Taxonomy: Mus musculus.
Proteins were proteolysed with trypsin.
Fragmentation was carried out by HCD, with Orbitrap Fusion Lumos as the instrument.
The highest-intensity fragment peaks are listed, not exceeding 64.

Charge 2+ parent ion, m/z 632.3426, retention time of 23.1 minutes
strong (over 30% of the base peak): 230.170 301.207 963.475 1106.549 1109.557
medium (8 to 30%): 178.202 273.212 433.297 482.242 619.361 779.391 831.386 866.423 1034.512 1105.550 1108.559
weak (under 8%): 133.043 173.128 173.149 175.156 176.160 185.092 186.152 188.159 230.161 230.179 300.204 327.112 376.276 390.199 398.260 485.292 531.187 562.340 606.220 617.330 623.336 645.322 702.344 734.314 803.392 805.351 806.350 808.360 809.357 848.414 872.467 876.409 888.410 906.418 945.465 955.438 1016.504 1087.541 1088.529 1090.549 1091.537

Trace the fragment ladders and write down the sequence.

The neutral mass calculated from the precursor m/z 632.3426 and charge 2+ is 1262.671 Da.

y series, C-terminal residue first, counted from water plus a proton (19.018):
y1 376.276: +357.258 = K(+229.16)
y2 433.297: +57.021 = G
y3 562.340: +129.043 = E
y4 619.361: +57.021 = G
y5 779.391: +160.030 = C(+57.02)
y6 866.423: +87.032 = S
y7 963.475: +97.052 = P
End of the y ladder to MH+: 300.20 = A with the terminal +229.16

b ladder (N-terminus first), start = proton (1.007):
b1 301.207: +300.200 = A with the terminal +229.16
b2 398.260: +97.053 = P
b3 485.292: +87.032 = S
b4 645.322: +160.030 = C(+57.02)
b5 702.344: +57.022 = G
b6 831.386: +129.042 = E
b7 888.410: +57.024 = G
Interval from the last b ion to the full peptide (MH+ less H2O): 357.26 = K(+229.16)

The matching peptide is [TMT6plex]-APSC[Carbamidomethyl]GEGK[TMT6plex]; 1262.669 Da is its calculated mass.

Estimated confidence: 0.99
Assignments: 133.043 [Imm-C(cam)], 185.092 [internal PS], 230.170 [tag ion], 273.212 [a1], 301.207 [b1], 376.276 [y1], 390.199 [y5(2+)], 398.260 [b2], 433.297 [y2], 482.242 [y7(2+)], 485.292 [b3], 531.187 [internal PSC[Carbamidomethyl]GE], 562.340 [y3], 617.330 [a4], 619.361 [y4], 623.336 [prec-H2O(2+)], 645.322 [b4], 702.344 [b5], 779.391 [y5], 803.392 [a6], 831.386 [b6], 848.414 [y6-H2O], 866.423 [y6], 888.410 [b7], 945.465 [y7-H2O], 963.475 [y7]